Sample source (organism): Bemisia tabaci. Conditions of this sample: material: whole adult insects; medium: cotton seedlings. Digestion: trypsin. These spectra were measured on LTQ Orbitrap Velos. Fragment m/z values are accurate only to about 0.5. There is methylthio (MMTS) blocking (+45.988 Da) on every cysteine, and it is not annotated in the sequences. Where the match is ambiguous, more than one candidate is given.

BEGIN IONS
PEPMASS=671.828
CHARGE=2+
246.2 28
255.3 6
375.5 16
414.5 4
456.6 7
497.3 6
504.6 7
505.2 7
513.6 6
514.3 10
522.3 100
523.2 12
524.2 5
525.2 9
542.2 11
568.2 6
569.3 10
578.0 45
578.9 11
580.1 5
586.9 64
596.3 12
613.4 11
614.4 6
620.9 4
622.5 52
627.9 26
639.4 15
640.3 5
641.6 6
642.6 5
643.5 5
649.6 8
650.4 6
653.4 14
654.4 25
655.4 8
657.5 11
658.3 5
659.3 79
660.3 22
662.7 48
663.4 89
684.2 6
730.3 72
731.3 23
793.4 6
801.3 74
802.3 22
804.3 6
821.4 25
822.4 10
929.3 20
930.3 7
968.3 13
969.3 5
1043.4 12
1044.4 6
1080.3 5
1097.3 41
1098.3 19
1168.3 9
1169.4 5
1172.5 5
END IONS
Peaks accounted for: 246.2 is y2+ +AR, 522.3 is y4+ +FE, 659.3 is y5+ +H, 730.3 is y6+ +A, 801.3 is y7+ +A, 929.3 is y8+ +Q, 1043.4 is y9+ +N, 1172.5 is y10+ +E, 586.9 is y10++, 622.5 is y11++ +A, 542.2 is b5+, 684.2 is b7+ +AA, 821.4 is b8+ +H, 968.3 is b9+ +F, 1097.3 is b10+ +E, 1168.3 is b11+ +A, 505.2 is y4-NH3+, 578.0 is y10-H2O++, 525.2 is b5-NH3+, 596.3 is b6-NH3+, 804.3 is b8-NH3+, 514.3 is a5+, 793.4 is a8+, 613.4 is b6+ or y11-H2O++, 662.7 is precursor-H2O++, 523.2 is y4+ isotope, 660.3 is y5+ isotope, 731.3 is y6+ isotope, 802.3 is y7+ isotope, 822.4 is b8+ isotope, 930.3 is y8+ isotope, 969.3 is b9+ isotope, 1044.4 is y9+ isotope, 1098.3 is b10+ isotope, 1169.4 is b11+ isotope
ID: VAENQAAHFEAR (0.99)
Mods: none
Theoretical neutral mass: 1341.6426 Da
Intensity explained: 73%
Cleavages seen: 11 of 11
Order not fixed by the main ion series: none